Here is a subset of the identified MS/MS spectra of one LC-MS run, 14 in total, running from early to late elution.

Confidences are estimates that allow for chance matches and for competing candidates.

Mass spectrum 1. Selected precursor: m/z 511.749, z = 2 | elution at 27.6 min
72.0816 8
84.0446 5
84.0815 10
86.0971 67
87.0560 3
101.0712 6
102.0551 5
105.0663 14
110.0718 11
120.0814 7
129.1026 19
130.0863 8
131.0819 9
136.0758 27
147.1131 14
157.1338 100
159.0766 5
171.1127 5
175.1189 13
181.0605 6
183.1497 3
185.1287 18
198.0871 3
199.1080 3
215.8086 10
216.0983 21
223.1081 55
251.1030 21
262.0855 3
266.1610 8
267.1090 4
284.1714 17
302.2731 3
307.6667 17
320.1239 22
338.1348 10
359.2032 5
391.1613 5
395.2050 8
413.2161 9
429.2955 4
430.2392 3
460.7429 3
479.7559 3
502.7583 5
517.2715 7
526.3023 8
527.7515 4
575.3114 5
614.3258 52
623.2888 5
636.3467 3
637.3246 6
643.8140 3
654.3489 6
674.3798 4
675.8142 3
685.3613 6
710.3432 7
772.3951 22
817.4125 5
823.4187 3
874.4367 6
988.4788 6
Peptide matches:
* SYSAPSAPSR, 99%
Fragment ions: immonium Y 136.0758 | y1 175.1189 | a2 223.1081 | b2 251.1030 | y6^2+ 307.6667 | b3-H2O 320.1239 | b3 338.1348 | y3 359.2032 | b4-H2O 391.1613 | y4-NH3 413.2161 | y4 430.2392 | y5 517.2715 | y6 614.3258 | y7 685.3613 | y8 772.3951

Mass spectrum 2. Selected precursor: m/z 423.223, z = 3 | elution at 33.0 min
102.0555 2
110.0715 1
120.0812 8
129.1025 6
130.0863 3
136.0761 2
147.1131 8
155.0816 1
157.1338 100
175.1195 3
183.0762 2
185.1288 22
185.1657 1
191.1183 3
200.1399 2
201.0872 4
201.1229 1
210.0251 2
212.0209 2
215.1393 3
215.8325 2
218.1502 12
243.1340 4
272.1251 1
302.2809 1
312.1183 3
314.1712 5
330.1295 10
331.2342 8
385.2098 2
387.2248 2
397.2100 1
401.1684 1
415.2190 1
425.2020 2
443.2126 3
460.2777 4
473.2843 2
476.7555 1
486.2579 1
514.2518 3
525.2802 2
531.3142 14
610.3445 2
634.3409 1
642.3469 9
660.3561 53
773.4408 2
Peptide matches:
* FAPENVHGAGIR, 90%
Fragment ions: immonium E 102.0555 | immonium H 110.0715 | immonium F 120.0812 | y1 175.1195 | a2 191.1183 | y5 473.2843 | y9^2+ 476.7555 | y10^2+ 525.2802 | y6 610.3445
Probably co-isolated: ALEAELAK/2 at m/z 422.74, with y1 147.1131 | b2 185.1288 | y2 218.1502 | b3 314.1712 | y3 331.2342 | b4 385.2098 | y4 460.2777 | b5 514.2518 | y5 531.3142 | y6 660.3561 | y7 773.4408

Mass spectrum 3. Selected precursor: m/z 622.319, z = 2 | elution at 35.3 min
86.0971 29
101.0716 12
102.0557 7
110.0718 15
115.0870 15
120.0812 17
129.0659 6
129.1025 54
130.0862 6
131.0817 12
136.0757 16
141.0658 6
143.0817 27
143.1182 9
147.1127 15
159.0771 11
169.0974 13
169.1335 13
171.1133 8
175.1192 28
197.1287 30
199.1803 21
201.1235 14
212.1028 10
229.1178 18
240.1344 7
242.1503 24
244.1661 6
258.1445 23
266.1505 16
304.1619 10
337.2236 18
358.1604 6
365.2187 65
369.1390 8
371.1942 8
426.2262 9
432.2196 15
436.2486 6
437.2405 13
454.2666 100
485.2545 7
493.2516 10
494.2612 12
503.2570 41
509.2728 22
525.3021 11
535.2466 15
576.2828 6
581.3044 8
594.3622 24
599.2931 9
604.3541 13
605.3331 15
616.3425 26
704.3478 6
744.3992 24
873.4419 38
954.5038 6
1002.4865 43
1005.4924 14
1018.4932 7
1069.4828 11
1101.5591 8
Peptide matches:
* AAVEEQLAQER, 99%
Fragment ions: immonium L/I 86.0971 | immonium Q 101.0716 | immonium E 102.0557 | a2 115.0870 | b2 143.0817 | y1 175.1192 | b3 242.1503 | y2 304.1619 | VEE internal 358.1604 | b4 371.1942 | y3 432.2196 | y4 503.2570 | y5 616.3425 | y6 744.3992 | y7 873.4419 | y8 1002.4865 | y9 1101.5591

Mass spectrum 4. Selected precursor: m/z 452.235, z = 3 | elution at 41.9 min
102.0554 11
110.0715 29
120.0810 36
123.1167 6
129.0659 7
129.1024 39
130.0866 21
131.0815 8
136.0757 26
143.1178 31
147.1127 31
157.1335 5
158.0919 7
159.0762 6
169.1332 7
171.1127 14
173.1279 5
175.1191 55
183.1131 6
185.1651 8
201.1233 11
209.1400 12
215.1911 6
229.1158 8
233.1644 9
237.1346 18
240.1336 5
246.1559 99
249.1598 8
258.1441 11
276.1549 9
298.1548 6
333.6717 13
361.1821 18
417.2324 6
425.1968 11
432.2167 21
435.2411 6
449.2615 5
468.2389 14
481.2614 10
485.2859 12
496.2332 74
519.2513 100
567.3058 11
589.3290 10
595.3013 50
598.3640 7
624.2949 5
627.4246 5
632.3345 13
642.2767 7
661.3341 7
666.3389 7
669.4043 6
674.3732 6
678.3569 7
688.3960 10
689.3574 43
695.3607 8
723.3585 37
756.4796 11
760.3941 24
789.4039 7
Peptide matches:
* HVGMAVAGLSADAR, 99%
Fragment ions: immonium H 110.0715 | AG internal 129.0659 | SA-CO internal 131.0815 | AV-CO internal 143.1178 | y1-NH3 158.0919 | SA internal 159.0762 | AV internal 171.1127 | LS-CO internal 173.1279 | y1 175.1191 | LS-H2O internal 183.1131 | LS internal 201.1233 | a2 209.1400 | b2 237.1346 | GLS-H2O internal 240.1336 | y2 246.1559 | GLS internal 258.1441 | b6^2+ 298.1548 | b7^2+ 333.6717 | y3 361.1821 | b4 425.1968 | y4 432.2167 | a5 468.2389 | b5 496.2332 | y5 519.2513 | a6 567.3058 | b6 595.3013 | y6 632.3345 | b7 666.3389 | y7 689.3574 | a8 695.3607 | b8 723.3585 | y8 760.3941

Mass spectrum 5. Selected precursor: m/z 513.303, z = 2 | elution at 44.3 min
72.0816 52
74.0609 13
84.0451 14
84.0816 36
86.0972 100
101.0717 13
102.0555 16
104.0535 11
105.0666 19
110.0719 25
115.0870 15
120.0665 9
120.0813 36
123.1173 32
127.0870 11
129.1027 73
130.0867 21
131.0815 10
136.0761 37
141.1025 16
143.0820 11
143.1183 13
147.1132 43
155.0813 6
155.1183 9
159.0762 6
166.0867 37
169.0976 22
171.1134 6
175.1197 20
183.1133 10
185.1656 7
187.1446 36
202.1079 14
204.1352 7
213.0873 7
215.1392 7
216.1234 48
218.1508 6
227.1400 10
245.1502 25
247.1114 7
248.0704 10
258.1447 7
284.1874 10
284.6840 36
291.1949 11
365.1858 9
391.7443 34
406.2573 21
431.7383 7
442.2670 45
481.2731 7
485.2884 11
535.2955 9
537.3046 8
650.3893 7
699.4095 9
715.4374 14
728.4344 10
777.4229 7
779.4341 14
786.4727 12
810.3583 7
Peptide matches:
* AAPALEQVVK, 90%
Fragment ions: immonium V 72.0816 | immonium E-H2O 84.0451 | immonium K-NH3 84.0816 | immonium L/I 86.0972 | immonium Q 101.0717 | immonium E 102.0555 | a2 115.0870 | y1-H2O 129.1027 | y1-NH3 130.0867 | b2 143.0820 | y1 147.1132 | y8^2+ 442.2670 | y6 715.4374 | y7 786.4727

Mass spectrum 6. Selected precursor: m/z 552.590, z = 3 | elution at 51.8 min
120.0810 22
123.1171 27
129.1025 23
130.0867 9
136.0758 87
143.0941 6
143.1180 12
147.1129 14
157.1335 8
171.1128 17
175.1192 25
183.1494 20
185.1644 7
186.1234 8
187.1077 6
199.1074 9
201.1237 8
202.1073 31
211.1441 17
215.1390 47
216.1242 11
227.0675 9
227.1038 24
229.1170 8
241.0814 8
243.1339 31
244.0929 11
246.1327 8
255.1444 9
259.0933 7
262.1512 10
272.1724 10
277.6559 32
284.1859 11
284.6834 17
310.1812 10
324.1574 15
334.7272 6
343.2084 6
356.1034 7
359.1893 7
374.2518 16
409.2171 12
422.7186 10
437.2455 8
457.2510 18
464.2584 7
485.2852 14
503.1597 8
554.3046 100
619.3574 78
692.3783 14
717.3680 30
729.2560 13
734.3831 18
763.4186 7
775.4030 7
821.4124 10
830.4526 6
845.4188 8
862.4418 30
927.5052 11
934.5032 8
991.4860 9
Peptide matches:
* EDEEPEPLYPNAPR, 99%
Fragment ions: immonium Y 136.0758 | y1 175.1192 | b2-H2O 227.0675 | y2-NH3 255.1444 | y2 272.1724 | y5^2+ 277.6559 | PEP internal 324.1574 | y3 343.2084 | y6^2+ 359.1893 | y4 457.2510 | y8^2+ 464.2584 | b4 503.1597 | y5 554.3046 | y6 717.3680 | b6 729.2560 | y7 830.4526 | y8 927.5052
Probably co-isolated: LEQDPLFSR/2 at m/z 552.79, with b2 243.1339 | y2 262.1512 | y3 409.2171 | y5 619.3574 | y6 734.3831 | y7 862.4418 | y8 991.4860

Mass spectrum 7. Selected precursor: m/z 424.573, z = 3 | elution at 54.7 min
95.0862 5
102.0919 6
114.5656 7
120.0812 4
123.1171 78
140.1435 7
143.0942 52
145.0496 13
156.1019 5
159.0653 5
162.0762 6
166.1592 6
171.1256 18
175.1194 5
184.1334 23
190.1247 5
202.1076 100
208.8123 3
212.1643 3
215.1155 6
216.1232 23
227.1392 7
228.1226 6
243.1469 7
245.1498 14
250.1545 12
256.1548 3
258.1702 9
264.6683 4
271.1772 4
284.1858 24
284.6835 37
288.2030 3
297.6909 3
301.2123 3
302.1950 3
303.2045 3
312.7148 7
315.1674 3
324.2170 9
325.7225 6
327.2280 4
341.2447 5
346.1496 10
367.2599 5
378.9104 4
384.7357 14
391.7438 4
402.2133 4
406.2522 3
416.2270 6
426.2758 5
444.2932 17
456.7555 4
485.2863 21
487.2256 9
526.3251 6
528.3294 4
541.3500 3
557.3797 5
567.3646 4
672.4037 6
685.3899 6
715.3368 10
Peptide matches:
* DRNTLDIGVLR, 90%
Fragment ions: y1 175.1194 | y2-NH3 271.1772 | y2 288.2030 | y7-NH3^2+ 384.7357 | y4 444.2932 | b4 487.2256 | y5 557.3797 | y6 672.4037 | b6 715.3368

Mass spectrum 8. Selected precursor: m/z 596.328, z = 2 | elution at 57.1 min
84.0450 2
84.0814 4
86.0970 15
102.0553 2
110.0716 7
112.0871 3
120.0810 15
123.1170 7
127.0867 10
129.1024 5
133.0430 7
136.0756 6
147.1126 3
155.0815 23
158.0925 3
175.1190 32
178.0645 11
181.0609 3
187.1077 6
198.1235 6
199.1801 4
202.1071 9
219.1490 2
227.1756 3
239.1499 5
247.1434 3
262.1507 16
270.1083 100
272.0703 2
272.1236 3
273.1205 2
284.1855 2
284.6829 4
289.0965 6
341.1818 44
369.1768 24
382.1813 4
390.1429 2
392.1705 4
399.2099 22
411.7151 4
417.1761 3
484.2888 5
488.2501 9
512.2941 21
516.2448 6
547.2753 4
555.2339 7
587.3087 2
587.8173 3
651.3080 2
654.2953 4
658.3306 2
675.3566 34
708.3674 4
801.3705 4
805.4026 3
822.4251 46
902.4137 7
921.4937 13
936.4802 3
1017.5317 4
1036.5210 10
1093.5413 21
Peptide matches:
* VRLDSLFADR, 90%
Fragment ions: immonium L/I 86.0970 | immonium R-NH3 112.0871 | immonium F 120.0810 | y1-NH3 158.0925 | y1 175.1190 | b2-NH3 239.1499 | y2-NH3 273.1205 | b4 484.2888 | parent-NH3^2+ 587.8173 | y6 708.3674 | y8 936.4802 | b9 1017.5317

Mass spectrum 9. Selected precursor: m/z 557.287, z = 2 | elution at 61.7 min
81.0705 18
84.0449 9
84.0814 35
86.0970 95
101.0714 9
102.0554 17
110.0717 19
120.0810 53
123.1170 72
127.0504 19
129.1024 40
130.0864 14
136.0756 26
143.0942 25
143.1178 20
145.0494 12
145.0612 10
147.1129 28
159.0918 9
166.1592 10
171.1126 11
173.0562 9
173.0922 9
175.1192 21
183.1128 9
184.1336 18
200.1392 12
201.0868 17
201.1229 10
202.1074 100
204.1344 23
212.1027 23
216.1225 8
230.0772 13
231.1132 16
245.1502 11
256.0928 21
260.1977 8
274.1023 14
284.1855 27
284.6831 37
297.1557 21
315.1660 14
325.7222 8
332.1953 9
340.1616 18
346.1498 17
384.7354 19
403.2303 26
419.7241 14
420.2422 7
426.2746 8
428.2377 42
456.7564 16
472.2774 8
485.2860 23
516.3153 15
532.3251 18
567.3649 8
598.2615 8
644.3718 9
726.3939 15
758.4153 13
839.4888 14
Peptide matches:
* (pyro)-QFPNQLAQGK, 99%
Fragment ions: a1 84.0449 | immonium K-NH3 84.0814 | immonium L/I 86.0970 | immonium Q 101.0714 | immonium F 120.0810 | y1-H2O 129.1024 | y1-NH3 130.0864 | y1 147.1129 | y2 204.1344 | a2 231.1132 | y3-NH3 315.1660 | y3 332.1953 | PNQ internal 340.1616 | y4 403.2303 | y8-NH3^2+ 419.7241 | y8^2+ 428.2377 | y5 516.3153 | b5 598.2615 | y6 644.3718 | y7 758.4153

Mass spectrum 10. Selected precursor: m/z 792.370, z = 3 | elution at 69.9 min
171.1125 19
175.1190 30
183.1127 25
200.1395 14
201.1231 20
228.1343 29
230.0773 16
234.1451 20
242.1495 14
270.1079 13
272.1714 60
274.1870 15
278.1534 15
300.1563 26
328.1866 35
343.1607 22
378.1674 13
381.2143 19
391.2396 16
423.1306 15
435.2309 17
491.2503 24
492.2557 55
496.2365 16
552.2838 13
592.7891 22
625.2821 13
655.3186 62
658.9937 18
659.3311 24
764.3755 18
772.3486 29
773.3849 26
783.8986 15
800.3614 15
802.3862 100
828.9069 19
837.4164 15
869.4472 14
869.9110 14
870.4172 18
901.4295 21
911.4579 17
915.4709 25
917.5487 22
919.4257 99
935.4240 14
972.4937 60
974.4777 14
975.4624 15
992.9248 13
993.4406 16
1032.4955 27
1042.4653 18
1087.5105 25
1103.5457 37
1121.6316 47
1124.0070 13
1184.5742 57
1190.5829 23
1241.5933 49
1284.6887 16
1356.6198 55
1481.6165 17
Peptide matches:
* KYVDMYADNDKLFFEDFSK, 99%
Fragment ions: y2 234.1451 | y6-NH3^2+ 378.1674 | y3 381.2143 | b3 391.2396 | y4 496.2365 | y5 625.2821 | y6 772.3486 | b6 800.3614 | b13^2+ 802.3862 | y14^2+ 869.9110 | y14^2+ isotope 870.4172 | y7 919.4257 | y15^2+ 935.4240 | y16^2+ 992.9248 | y8 1032.4955 | y17^2+ 1042.4653 | y18^2+ 1124.0070

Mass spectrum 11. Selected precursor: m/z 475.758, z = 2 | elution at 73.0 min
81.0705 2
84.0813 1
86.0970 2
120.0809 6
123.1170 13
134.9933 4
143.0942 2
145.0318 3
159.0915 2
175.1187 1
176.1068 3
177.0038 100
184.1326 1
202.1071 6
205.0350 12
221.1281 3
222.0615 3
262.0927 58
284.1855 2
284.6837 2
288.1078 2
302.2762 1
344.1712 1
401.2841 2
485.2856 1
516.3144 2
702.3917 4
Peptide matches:
* FTWDLIR, 85%
* FTWDLLR, 5%
These differ only by I and L, which have the same mass.
Fragment ions (best match): immonium L/I 86.0970 | immonium F 120.0809 | immonium W 159.0915 | y1 175.1187 | a2 221.1281 | y3 401.2841 | y4 516.3144 | y5 702.3917

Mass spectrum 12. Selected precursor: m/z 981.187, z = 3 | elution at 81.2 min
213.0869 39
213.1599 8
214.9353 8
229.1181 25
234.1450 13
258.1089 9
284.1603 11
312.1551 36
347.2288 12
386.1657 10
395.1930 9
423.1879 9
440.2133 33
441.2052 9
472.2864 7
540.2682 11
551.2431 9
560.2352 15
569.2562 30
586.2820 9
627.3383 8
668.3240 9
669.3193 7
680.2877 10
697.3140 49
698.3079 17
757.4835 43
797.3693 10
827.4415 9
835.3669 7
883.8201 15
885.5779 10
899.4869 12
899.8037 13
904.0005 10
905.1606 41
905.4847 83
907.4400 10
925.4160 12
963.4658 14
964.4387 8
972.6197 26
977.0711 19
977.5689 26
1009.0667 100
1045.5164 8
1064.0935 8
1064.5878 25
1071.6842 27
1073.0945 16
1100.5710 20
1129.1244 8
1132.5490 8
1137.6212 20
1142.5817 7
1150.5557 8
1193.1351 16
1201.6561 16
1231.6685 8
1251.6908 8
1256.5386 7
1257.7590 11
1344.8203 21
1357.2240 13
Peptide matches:
* VEPDVQEQPLSM(ox)DISSVVSKPITVLSK, 99%
Fragment ions: PD internal 213.0869 | VL internal 213.1599 | b2 229.1181 | y2 234.1450 | QE internal 258.1089 | PDV internal 312.1551 | y3 347.2288 | QEQ internal 386.1657 | b4-H2O 423.1879 | PDVQ internal 440.2133 | b4 441.2052 | b5 540.2682 | PDVQE internal 569.2562 | b6 668.3240 | PDVQEQ internal 697.3140 | y7 757.4835 | b7 797.3693 | y8 885.5779 | y17^2+ 904.0005 | b8 925.4160 | y9 972.6197 | y19-CH4SO^2+ 977.0711 | y19-CH4SO^2+ isotope 977.5689 | y19^2+ 1009.0667 | y20-H2O^2+ 1064.0935 | y20-NH3^2+ 1064.5878 | y10 1071.6842 | y20^2+ 1073.0945 | y21-NH3^2+ 1129.1244 | b21-H2O^2+ 1132.5490 | y21^2+ 1137.6212 | y22-NH3^2+ 1193.1351 | y22^2+ 1201.6561 | y12 1257.7590 | y13 1344.8203 | y25^2+ 1357.2240

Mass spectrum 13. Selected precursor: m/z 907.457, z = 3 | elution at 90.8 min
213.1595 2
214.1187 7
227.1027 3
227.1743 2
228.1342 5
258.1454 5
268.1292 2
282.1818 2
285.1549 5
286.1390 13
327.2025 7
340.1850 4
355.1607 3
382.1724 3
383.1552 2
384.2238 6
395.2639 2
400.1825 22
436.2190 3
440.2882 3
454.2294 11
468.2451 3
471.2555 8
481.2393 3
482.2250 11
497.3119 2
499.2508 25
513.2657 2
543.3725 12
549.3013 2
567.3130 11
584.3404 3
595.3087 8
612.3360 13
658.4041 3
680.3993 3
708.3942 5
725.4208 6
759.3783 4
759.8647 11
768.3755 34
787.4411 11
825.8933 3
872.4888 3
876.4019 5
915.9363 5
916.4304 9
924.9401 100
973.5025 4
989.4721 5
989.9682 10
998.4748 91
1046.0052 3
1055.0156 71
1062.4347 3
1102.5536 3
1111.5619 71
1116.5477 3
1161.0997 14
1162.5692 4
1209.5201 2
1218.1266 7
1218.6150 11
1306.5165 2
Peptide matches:
* DGLNVLLFPTDQGTFEADEDRVIR, 99%
Fragment ions: VL internal 213.1595 | NV internal 214.1187 | LL internal 227.1743 | LN internal 228.1342 | a3 258.1454 | b3-H2O 268.1292 | GLN internal 285.1549 | b3 286.1390 | LNV internal 327.2025 | b4-H2O 382.1724 | b4-NH3 383.1552 | GLNV internal 384.2238 | b4 400.1825 | LNVL internal 440.2882 | a5 471.2555 | b5-H2O 481.2393 | b5-NH3 482.2250 | b5 499.2508 | y4 543.3725 | a6 584.3404 | b6-NH3 595.3087 | b6 612.3360 | y5 658.4041 | b7-NH3 708.3942 | b7 725.4208 | y13-H2O^2+ 759.3783 | y13-NH3^2+ 759.8647 | y13^2+ 768.3755 | y6 787.4411 | y14^2+ 825.8933 | b8 872.4888 | y16-H2O^2+ 915.9363 | y16-NH3^2+ 916.4304 | y16^2+ 924.9401 | y8 973.5025 | y17-H2O^2+ 989.4721 | y17-NH3^2+ 989.9682 | y17^2+ 998.4748 | y18-H2O^2+ 1046.0052 | y18^2+ 1055.0156 | y9 1102.5536 | y19^2+ 1111.5619 | y20^2+ 1161.0997 | y21^2+ 1218.1266

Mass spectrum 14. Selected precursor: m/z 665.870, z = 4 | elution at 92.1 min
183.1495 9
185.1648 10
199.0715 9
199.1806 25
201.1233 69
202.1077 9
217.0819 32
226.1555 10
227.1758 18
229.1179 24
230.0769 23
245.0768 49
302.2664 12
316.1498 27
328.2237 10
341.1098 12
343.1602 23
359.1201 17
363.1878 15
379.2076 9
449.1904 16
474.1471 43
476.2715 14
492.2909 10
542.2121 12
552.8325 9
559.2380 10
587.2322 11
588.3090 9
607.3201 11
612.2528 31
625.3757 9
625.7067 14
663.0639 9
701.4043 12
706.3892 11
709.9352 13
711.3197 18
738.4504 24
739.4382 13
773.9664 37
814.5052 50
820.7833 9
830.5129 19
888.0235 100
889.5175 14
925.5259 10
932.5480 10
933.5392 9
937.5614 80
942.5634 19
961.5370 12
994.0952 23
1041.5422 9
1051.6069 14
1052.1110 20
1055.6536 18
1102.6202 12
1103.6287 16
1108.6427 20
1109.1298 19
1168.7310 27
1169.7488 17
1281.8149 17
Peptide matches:
* SLDENDLVDIAGHILLQPKILSEK, 99%
Fragment ions: SE-H2O internal 199.0715 | IL-CO internal 199.1806 | b2 201.1233 | SE internal 217.0819 | PK internal 226.1555 | IL internal 227.1758 | LD internal 229.1179 | ND internal 230.0769 | DE internal 245.0768 | b3 316.1498 | DEN-H2O internal 341.1098 | NDL internal 343.1602 | DEN internal 359.1201 | y3 363.1878 | IAGH internal 379.2076 | DEND internal 474.1471 | y4 476.2715 | b5-NH3 542.2121 | b5 559.2380 | y17^3+ 625.3757 | y17^3+ isotope 625.7067 | y18^3+ 663.0639 | y19^3+ 701.4043 | y12^2+ 709.9352 | y13^2+ 738.4504 | y14^2+ 773.9664 | y7 814.5052 | y22^3+ 820.7833 | y15^2+ 830.5129 | y16^2+ 888.0235 | y8-NH3 925.5259 | y17^2+ 937.5614 | y8 942.5634 | y18^2+ 994.0952 | y19^2+ 1051.6069 | y19^2+ isotope 1052.1110 | y9 1055.6536 | y20^2+ 1108.6427 | y10 1168.7310 | y11 1281.8149

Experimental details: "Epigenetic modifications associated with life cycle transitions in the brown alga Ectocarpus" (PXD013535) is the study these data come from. The sample was taken from Ectocarpus siliculosus. Sample details: strain: Ec32; material: histones from isolated nuclei; extract: acid-extracted histones, SDS-PAGE gel band, protease digest. Proteins were digested with trypsin. Fragmentation was carried out by HCD, with Q Exactive HF-X as the instrument.